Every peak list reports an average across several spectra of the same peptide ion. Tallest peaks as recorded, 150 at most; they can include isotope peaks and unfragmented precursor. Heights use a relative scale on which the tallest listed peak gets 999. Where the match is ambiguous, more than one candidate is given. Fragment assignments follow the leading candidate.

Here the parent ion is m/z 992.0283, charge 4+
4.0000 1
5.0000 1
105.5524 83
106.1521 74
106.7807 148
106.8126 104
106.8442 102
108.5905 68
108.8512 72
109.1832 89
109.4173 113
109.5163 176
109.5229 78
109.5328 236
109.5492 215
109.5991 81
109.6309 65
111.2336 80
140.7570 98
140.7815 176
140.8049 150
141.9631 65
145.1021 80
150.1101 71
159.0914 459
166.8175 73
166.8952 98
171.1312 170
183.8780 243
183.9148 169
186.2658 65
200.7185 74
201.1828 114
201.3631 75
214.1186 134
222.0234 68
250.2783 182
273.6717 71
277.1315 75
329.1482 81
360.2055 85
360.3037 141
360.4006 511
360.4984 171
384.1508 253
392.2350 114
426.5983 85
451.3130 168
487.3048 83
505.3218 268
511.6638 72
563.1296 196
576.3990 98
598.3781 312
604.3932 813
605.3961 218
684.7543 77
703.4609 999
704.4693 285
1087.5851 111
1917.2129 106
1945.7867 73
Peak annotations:
y_1 +K(itraq8): 451.3130
y_2 +F: 598.3781
b_1 +(itraq8)-S: 392.2350
b_2 +L: 505.3218
b_3 +V: 604.3932
b_4 +V: 703.4609
b_2-H2O: 487.3048
a_3: 576.3990
internal PGDN: 384.1508
imm. W: 159.0914
b_3+i: 605.3961
b_4+i: 704.4693
Candidates:
  (itraq8)-SLVVPGDNIWVNVDVLMTHDVC(cam)GPGAFGIFK(itraq8) - 0.60

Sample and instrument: Origin (species): Arabidopsis thaliana. Precursors were fragmented using HCD.